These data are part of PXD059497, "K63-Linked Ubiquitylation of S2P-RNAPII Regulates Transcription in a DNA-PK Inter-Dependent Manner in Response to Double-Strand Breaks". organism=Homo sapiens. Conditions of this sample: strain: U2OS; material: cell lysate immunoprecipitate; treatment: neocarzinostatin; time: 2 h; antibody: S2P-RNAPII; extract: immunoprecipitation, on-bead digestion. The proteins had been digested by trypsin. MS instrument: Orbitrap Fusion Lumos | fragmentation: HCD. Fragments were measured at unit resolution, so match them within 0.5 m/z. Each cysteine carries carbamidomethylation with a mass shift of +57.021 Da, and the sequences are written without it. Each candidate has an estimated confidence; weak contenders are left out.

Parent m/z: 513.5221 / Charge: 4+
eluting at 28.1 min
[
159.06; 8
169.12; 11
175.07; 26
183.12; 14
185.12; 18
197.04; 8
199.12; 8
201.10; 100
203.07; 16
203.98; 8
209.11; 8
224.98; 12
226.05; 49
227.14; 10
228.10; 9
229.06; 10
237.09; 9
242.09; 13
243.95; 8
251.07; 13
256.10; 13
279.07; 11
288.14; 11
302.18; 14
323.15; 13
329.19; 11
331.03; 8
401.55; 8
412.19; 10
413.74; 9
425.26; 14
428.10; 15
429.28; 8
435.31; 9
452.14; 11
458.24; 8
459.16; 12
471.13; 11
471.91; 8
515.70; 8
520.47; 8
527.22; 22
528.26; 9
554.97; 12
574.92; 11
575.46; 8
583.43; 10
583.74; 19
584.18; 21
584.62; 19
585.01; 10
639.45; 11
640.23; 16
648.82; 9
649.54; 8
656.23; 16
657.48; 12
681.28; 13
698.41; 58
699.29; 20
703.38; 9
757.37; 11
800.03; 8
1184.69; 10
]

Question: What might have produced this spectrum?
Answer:
#1 DLPKSDVLQDNKWSHLR (0.99)

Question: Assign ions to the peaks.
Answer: {"a2": 201.10, "y5 or y11 2+": 698.41, "y1": 175.07, "b6": 656.23, "y3": 425.26, "y5-NH3": 681.28, "y2": 288.14, "b12 3+": 452.14, "b2": 229.06, "y10 2+": 648.82, "y6 2+": 413.74, "imm W": 159.06}